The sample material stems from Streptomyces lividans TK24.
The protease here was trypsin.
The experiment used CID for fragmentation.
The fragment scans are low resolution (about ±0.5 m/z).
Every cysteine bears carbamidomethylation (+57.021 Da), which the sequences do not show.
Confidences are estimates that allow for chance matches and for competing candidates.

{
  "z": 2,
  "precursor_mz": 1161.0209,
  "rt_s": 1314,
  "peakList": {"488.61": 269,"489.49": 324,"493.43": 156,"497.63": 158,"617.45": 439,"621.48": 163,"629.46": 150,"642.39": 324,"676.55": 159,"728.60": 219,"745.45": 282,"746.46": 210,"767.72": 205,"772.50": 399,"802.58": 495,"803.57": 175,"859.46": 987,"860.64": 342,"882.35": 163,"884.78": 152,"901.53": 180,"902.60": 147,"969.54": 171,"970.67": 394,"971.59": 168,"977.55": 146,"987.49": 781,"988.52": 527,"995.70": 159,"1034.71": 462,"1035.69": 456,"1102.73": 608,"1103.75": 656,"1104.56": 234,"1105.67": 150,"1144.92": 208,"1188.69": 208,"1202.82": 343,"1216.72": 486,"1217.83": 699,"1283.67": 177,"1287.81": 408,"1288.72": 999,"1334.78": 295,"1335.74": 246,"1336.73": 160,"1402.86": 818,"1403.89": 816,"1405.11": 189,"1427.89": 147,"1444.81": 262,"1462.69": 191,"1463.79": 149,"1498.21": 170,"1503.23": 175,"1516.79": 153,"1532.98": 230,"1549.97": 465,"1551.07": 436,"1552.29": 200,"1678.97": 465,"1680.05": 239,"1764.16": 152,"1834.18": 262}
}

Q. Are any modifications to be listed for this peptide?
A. Negative.

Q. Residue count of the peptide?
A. Residue count: 23.

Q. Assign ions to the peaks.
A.
* 488.61 = y5
* 617.45 = y6 +E
* 745.45 = y8 +GA
* 802.58 = y9 +G
* 859.46 = y10 +G
* 987.49 = y11 +Q
* 1102.73 = y12 +D
* 1216.72 = y13 +N
* 1287.81 = y14 +A
* 1402.86 = y15 +D
* 1549.97 = y16 +F
* 1678.97 = y17 +E
* 772.50 = b7
* 1034.71 = b9 +FD
* 1105.67 = b10 +A
* 1334.78 = b12 +ND
* 1462.69 = b13 +Q
* 728.60 = y8-NH3
* 970.67 = y11-NH3
* 901.53 = b8-H2O
* 1444.81 = b13-H2O
* 803.57 = y9 isotope
* 860.64 = y10 isotope
* 971.59 = y11-NH3 isotope
* 988.52 = y11 isotope
* 1335.74 = b12 isotope
* 1403.89 = y15 isotope
* 1463.79 = b13 isotope
* 1551.07 = y16 isotope
* 1680.05 = y17 isotope

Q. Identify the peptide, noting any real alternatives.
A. LQDGTQEFDANDQGGGAEGNIGK - 99%

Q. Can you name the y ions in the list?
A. y5, y6, y8, y9, y10, y11, y12, y13, y14, y15, y16 and y17.

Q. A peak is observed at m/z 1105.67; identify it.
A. The peak at m/z 1105.67 comes from b10, that is, the first 10 residues (LQDGTQEFDA), charge 1+.

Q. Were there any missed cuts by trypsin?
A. There are none.

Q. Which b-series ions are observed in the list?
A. b7, b9, b10, b12 and b13.